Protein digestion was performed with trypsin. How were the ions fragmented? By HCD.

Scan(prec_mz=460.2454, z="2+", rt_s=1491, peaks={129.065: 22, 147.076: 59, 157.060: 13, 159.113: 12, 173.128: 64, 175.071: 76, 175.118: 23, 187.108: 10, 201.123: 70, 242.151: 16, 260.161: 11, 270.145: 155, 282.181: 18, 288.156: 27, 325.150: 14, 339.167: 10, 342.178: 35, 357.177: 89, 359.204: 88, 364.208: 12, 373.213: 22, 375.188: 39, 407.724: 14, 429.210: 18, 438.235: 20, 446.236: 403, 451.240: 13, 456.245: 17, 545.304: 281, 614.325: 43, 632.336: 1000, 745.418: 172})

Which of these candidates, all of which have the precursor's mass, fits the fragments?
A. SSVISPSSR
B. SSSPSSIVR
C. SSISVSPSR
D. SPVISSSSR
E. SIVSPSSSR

The peptide is SSISVSPSR (C).

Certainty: 99%
Annotated peaks: 175.118: y1, 359.204: y3, 446.236: y4, 545.304: y5, 632.336: y6, 745.418: y7, 373.213: y7++, 175.071: b2, 288.156: b3, 375.188: b4, 342.178: y3-NH3, 429.210: y4-NH3, 614.325: y6-H2O, 364.208: y7-H2O++, 407.724: y8-H2O++, 157.060: b2-H2O, 270.145: b3-H2O, 357.177: b4-H2O, 456.245: b5-H2O, 147.076: a2, 260.161: a3, 451.240: prec-H2O++, 159.113: internal SV-CO, 173.128: internal SI-CO, 187.108: internal SV, 201.123: internal SI